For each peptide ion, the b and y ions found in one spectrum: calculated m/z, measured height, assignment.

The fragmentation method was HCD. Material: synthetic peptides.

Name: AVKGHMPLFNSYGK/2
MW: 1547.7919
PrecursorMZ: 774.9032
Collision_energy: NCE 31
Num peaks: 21
147.113 143 y1
171.113 36 b2
204.134 250 y2
356.229 71 b4
367.198 107 y3
454.230 250 y4
493.288 178 b5
568.273 143 y5
591.808 36 b11²⁺
624.329 428 b6
689.850 464 y12²⁺
715.341 143 y6
739.385 71 y13²⁺
925.478 999 y8
981.534 36 b9
1056.518 250 y9
1095.577 71 b10
1182.609 36 b11
1193.577 107 y10
1250.599 321 y11
1345.672 36 b12

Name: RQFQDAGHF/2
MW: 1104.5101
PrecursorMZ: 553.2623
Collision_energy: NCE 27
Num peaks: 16
166.086 20 y1
285.167 10 b2
303.145 240 y2
360.167 100 y3
373.683 20 b6²⁺
402.193 20 b7²⁺
431.204 250 y4
470.723 999 b8²⁺
546.231 50 y5
560.294 40 b4
675.321 480 b5
746.358 150 b6
803.379 929 b7
821.358 20 y7
940.438 50 b8
949.416 10 y8

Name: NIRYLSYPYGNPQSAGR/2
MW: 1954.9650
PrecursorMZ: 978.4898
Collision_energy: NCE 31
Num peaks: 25
175.119 250 y1
228.134 200 b2
232.140 70 y2
303.178 80 y3
384.235 340 b3
390.210 90 y4
547.299 120 b4
605.286 60 y11²⁺
615.321 370 y6
660.383 110 b5
747.415 150 b6
786.385 110 y8
864.926 210 y15²⁺
910.478 420 b7
921.468 80 y16²⁺
1046.501 999 y10
1170.594 160 b9
1209.565 300 y11
1227.616 160 b10
1296.597 500 y12
1341.659 659 b11
1409.681 250 y13
1566.770 60 b13
1572.744 400 y14
1781.861 80 b16

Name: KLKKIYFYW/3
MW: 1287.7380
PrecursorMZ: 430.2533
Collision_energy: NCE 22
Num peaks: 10
205.097 410 y1
242.186 20 b2
368.160 40 y2
370.281 10 b3
387.765 20 b6²⁺
461.300 110 b7²⁺
542.831 999 b8²⁺
611.460 10 b5
774.524 70 b6
921.592 30 b7

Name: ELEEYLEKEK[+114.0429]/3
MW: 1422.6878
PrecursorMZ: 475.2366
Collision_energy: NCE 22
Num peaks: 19
243.134 140 b2
259.650 110 y3²⁺
324.172 220 y4²⁺
372.177 70 b3
380.714 509 y5²⁺
462.245 649 y6²⁺
501.219 110 b4
517.756 549 b8²⁺
518.293 569 y3
526.767 370 y7²⁺
582.277 889 b9²⁺
591.288 569 y8²⁺
647.336 999 y4
647.830 40 y9²⁺
664.282 320 b5
760.420 280 y5
777.367 70 b6
906.409 20 b7
923.483 110 y6

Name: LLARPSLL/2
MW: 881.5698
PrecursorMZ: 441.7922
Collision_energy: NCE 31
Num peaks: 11
132.102 130 y1
227.175 70 b2
245.186 20 y2
319.703 10 b6²⁺
429.271 70 y4
454.314 50 b4
585.372 50 y5
638.398 210 b6
656.409 999 y6
751.482 130 b7
769.493 400 y7

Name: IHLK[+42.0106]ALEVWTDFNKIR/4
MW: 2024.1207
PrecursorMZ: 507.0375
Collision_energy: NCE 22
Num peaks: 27
251.150 20 b2
267.674 50 b4²⁺
303.192 130 b5²⁺
339.208 20 y5²⁺
359.734 140 b6²⁺
360.526 100 y8³⁺
364.234 20 b3
393.549 150 y9³⁺
396.722 30 y6²⁺
424.255 200 b7²⁺
436.563 10 y10³⁺
447.246 230 y7²⁺
473.790 50 b8²⁺
474.258 60 y11³⁺
534.340 110 b4
540.285 999 y8²⁺
589.819 859 y9²⁺
605.377 569 b5
654.341 799 y10²⁺
677.409 20 y5
710.883 110 y11²⁺
718.461 230 b6
746.401 30 y12²⁺
792.436 30 y6
847.504 280 b7
893.484 60 y7
946.572 60 b8